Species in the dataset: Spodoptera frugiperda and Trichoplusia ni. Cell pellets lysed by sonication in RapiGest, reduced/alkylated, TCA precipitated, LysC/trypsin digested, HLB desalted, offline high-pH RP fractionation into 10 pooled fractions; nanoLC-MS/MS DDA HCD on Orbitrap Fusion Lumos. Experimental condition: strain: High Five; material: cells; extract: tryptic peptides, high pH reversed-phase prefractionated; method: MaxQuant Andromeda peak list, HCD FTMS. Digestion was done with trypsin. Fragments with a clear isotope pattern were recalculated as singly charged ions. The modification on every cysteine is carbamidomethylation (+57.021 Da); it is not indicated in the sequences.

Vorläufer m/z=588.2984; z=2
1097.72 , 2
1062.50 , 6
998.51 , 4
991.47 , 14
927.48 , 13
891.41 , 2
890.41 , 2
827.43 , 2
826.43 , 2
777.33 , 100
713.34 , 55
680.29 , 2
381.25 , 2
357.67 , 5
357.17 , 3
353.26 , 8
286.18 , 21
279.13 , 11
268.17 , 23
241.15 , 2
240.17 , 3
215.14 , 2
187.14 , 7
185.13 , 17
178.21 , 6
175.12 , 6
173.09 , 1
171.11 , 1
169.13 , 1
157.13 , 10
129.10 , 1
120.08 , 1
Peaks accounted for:
175.12 → y(1)
680.29 → y(5)
777.33 → y(6)
890.41 → y(7)
991.47 → y(8)
1062.50 → y(9)
185.13 → b(2)
286.18 → b(3)
713.34 → y(6)-64
998.51 → y(9)-64
268.17 → b(3)-18
381.25 → b(4)-18
157.13 → a(2)
187.14 → int TL-28
215.14 → int TL
891.41 → y(7) iso1
Proposed sequence: IATLPGM[Oxidation]WDR
P(correct): 0.99
Modifications: oxidation on M7; Elemental formula: C52H82N14O15S; Calculated monoisotopic mass: 1174.5805 Da; Intensity explained: 82%; Bond coverage: 6 of 9; Source protein: Kynurenine--oxoglutarate transaminase 3 isoform X1 (LOC113494548, A0A7E5VKD2); Residues: 271-280; Taxon: Trichoplusia ni